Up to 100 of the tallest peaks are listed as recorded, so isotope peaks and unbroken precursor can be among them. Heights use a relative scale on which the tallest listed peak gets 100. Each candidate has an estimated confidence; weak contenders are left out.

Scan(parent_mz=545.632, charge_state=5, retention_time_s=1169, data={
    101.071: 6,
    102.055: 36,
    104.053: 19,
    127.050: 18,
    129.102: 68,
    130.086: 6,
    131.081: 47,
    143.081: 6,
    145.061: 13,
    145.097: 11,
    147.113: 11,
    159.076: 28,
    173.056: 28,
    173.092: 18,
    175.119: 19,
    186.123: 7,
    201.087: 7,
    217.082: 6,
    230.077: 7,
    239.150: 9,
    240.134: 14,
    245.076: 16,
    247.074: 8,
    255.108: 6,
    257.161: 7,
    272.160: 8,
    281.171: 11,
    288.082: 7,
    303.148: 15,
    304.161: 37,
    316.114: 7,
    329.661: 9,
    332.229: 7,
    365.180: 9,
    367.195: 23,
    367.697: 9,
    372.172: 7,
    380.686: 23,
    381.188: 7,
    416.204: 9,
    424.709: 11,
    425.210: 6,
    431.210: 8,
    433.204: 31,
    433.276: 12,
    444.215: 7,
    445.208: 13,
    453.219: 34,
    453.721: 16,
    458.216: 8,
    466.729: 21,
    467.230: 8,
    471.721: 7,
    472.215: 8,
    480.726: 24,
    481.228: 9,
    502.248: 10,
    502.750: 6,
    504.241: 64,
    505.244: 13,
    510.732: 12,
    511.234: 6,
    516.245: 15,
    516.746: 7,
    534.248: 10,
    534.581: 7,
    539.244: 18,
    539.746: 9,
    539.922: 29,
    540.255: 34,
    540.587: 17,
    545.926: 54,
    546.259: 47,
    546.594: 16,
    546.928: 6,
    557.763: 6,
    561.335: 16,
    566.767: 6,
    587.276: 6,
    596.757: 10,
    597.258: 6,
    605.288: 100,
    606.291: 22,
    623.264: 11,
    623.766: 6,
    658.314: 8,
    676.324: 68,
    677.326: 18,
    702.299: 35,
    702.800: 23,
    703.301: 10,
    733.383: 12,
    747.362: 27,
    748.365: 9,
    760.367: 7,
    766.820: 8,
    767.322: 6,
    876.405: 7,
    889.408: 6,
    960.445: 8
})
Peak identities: 147.11 [y1 +K], 332.23 [y3 +GK], 433.28 [y4 +T], 145.10 [y4+++], 561.34 [y6 +GA], 281.17 [y6++], 733.38 [y8 +GD], 367.20 [y8++], 424.71 [y9++ +D], 453.22 [y10++ +G], 510.73 [y11++ +D], 539.24 [y12++ +G], 596.76 [y13++ +D], 159.08 [b2 +SA], 272.16 [b3 +L], 587.28 [b10++], 702.30 [b12++ +DD], 766.82 [b13++ +E], 129.10 [y1-H2O], 130.09 [y1-NH3], 444.22 [y10-H2O++], 131.08 [a2], 230.08 [GDG internal], 288.08 [DGD internal], 102.06 [imm E], 367.70 [y8++ iso1], 425.21 [y9++ iso1], 453.72 [y10++ iso1], 511.23 [y11++ iso1], 539.75 [y12++ iso1], 597.26 [y13++ iso1], 702.80 [b12++ iso1], 703.30 [b12++ iso2], 767.32 [b13++ iso1]
Match: SALEDKERDEDDEDGDGDGDGATGKK (confidence 99%)
Modified residues: none; Elemental formula: C105H166N32O53; Share of listed intensity explained: 33%; Protein match: Methionine aminopeptidase 2 (METAP2, P50579); Organism: Homo sapiens; Precursor neutral mass: 2723.124 Da

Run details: The sample material stems from Homo sapiens. Sample details: method: strong cation exchange fractionation; extract: strong cation exchange peptide fraction; fraction: SCX fraction 4. Digestion was done with trypsin. Dissociation method: HCD.